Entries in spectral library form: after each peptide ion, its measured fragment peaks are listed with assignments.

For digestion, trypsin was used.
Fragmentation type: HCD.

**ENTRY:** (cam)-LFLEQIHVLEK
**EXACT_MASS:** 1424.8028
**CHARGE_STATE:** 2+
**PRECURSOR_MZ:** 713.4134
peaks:
101.071 , 4 = imm. Q
102.055 , 2 = imm. E
103.054 , 2
110.071 , 10 = imm. H
120.081 , 28 = imm. F
127.087 , 1
129.065 , 2
129.102 , 14 = y1-H2O
130.065 , 4
130.086 , 7 = y1-NH3
132.081 , 4
136.076 , 10
141.102 , 3
143.118 , 100 = a1
147.113 , 8 = y1
159.092 , 11
167.093 , 2
169.097 , 2
169.134 , 2
173.128 , 2
175.119 , 3
177.102 , 3
182.081 , 1
183.113 , 1
183.149 , 2
185.165 , 2 = internal VL-CO
186.088 , 1
186.124 , 1
189.102 , 2
193.097 , 1
197.128 , 2
198.124 , 1
199.180 , 1
200.140 , 2
201.123 , 2
209.140 , 2 = internal HV-CO
213.086 , 1
213.160 , 1 = internal VL
215.139 , 3 = internal LE-CO
216.098 , 1
217.170 , 1
228.134 , 2
233.165 , 4 = internal FL-CO
237.135 , 4 = internal HV
240.098 , 2 = internal EQ-H2O
240.134 , 3
243.133 , 3 = internal LE
245.165 , 11
251.150 , 3 = internal IH
258.109 , 1 = internal EQ
258.145 , 5 = y2-H2O
261.159 , 2 = internal FL
268.165 , 1
273.159 , 4
276.155 , 3 = y2
280.166 , 1
290.186 , 54 = a2
318.181 , 18 = b2
326.171 , 2
332.208 , 3
350.218 , 4 = internal IHV
362.179 , 1
371.193 , 4 = internal LEQ
379.208 , 2 = internal QIH
389.239 , 6 = y3
431.265 , 3 = b3
461.251 , 2
479.262 , 3 = internal HVLE
488.309 , 4 = y4
490.241 , 2
508.251 , 3 = internal EQIH
560.312 , 1 = b4
579.331 , 1
585.371 , 1
589.313 , 1
592.349 , 1
593.343 , 2
607.318 , 4
621.336 , 4
625.367 , 7 = y5
663.387 , 1
688.365 , 2 = b5
692.411 , 1
702.395 , 2
720.404 , 8
738.454 , 3 = y6
759.438 , 1
768.406 , 2
801.453 , 2 = b6
821.459 , 1
833.493 , 2
849.467 , 3
866.510 , 2 = y7
867.480 , 2
938.512 , 1 = b7
962.529 , 2
977.529 , 2
995.554 , 4 = y8
1108.635 , 6 = y9
1255.702 , 2 = y10
Match probability: 0.85